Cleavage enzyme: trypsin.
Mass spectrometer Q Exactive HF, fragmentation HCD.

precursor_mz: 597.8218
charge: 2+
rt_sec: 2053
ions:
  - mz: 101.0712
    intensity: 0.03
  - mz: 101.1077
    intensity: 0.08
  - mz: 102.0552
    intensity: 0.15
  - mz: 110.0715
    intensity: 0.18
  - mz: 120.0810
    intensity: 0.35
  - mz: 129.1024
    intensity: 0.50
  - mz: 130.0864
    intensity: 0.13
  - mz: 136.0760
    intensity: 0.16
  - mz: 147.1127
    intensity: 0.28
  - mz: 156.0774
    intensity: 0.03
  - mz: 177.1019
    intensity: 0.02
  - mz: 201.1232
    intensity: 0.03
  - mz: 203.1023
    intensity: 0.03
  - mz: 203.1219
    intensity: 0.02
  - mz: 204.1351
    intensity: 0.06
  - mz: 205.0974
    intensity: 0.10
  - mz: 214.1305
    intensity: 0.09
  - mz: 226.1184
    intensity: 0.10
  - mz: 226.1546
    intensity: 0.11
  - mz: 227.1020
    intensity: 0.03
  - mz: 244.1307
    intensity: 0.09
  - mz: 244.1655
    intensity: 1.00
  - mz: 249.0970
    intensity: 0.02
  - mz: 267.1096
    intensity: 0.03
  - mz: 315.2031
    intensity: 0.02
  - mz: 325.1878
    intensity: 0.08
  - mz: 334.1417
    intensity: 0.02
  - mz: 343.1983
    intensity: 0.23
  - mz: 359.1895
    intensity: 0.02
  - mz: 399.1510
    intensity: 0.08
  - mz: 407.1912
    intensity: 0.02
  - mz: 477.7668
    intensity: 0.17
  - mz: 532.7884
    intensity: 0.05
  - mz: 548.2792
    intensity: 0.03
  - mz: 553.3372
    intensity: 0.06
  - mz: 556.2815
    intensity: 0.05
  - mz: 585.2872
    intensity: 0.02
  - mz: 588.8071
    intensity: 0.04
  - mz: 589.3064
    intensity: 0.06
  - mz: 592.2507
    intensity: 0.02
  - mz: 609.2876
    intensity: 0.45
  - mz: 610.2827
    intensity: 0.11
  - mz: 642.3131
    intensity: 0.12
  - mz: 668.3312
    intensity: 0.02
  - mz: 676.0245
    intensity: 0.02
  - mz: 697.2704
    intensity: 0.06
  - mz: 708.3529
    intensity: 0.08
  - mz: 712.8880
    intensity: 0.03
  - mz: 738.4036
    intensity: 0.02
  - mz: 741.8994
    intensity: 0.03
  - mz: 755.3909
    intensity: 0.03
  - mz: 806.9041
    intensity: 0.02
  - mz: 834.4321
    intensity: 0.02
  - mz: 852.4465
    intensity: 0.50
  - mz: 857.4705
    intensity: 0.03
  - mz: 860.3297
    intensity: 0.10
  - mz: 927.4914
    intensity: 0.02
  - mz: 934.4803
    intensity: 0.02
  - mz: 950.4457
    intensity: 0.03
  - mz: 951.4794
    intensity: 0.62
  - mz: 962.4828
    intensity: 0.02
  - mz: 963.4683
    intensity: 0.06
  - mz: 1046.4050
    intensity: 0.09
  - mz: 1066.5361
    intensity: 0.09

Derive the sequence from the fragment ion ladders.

Charge 2+ and m/z 597.8218 put the neutral mass of the precursor at 1193.629 Da.

y ions, from the C-terminus, starting at water plus a proton (19.018):
y1 147.1127: +128.0949 = K
y2 244.1655: +97.0528 = P
y3 359.1895: +115.0240 = D
y5 585.2872: +226.0977 = a gap (could be E + P, in either order)
y6 642.3131: +57.0259 = G
y7 755.3909: +113.0778 = L/I
y8 852.4465: +97.0556 = P
y10 1066.5361: +214.0896 = a gap (could be D + V, in either order)
Between the last y ion and the whole peptide (MH+): 128.10 = K

The b ladder begins at 1.007 (a proton) and is read from the N-terminus:
b2 244.1307: +243.1234 = a gap (could be D + K, or R + S, in either order)
b3 343.1983: +99.0676 = V
b5 553.3372: +210.1389 = a gap (could be L/I + P, in either order)
b ion 951.4794: +398.1422 = an unassigned stretch
From the end of the b ladder to the whole peptide (MH+, less water): 225.15 = a gap (could be K + P, in either order)

Joining the ladders at b 244.1307 and y 1066.5361: 115.02 = D

Combined: KDVPLG<226.0977>DPK. These steps give only the mass of each gap. L = Leu or Ile.

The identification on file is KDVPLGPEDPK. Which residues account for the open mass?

226.0977 Da is PE, whose residues add up to 226.095.
Its calculated mass is 1193.629 Da, and the precursor gives 1193.629.

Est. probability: 99%
Assignments: a_1 at 101.1077 | imm E at 102.0552 | y_1-H2O at 129.1024 | y_1-NH3 at 130.0864 | y_1 at 147.1127 | b_2-H2O at 226.1184 | y_2-H2O at 226.1546 | b_2-NH3 at 227.1020 | b_2 at 244.1307 | y_2 at 244.1655 | a_3 at 315.2031 | b_3-H2O at 325.1878 | b_3 at 343.1983 | y_3 at 359.1895 | int(GPED) at 399.1510 | b_5 at 553.3372 | y_5 at 585.2872 | prec-H2O²⁺ at 588.8071 | prec-NH3²⁺ at 589.3064 | int(PLGPED) at 609.2876 | y_6 at 642.3131 | y_7 at 755.3909 | y_8-H2O at 834.4321 | y_8 at 852.4465 | y_9-NH3 at 934.4803 | b_9 at 951.4794 | y_10 at 1066.5361